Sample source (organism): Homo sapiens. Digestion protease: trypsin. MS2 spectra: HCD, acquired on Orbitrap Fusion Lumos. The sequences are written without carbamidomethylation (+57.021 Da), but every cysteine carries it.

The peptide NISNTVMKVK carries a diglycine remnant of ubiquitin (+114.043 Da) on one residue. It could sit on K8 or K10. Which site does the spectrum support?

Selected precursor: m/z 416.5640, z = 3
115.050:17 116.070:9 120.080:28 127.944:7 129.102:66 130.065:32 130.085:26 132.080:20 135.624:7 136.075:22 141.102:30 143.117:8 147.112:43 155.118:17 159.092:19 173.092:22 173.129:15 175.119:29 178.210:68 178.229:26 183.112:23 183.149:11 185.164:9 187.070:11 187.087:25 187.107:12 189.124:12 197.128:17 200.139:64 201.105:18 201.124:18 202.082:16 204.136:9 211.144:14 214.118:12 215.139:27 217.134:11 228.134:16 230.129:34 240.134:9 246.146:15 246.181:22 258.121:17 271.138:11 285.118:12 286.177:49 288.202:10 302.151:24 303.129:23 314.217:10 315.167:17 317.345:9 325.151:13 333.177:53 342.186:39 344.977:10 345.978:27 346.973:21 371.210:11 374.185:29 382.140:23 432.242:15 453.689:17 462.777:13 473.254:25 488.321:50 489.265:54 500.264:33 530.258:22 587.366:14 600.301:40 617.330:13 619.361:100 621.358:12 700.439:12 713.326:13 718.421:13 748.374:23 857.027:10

The modification must be on K8, not on K10, to fit y1 at 147.112 and y2 at 246.181. The residue carrying it is K8: NISNTVMK[GG]VK.

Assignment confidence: 99%
Assigned peaks:
y1-H2O	129.102
y1-NH3	130.085
y1	147.112
a2	200.139
b2	228.134
y2	246.181
internal SNT-H2O	285.118
internal SNT	303.129
b3	315.167
internal VMK[GG]	473.254
y3	488.321
b5	530.258
y4	619.361
y5	718.421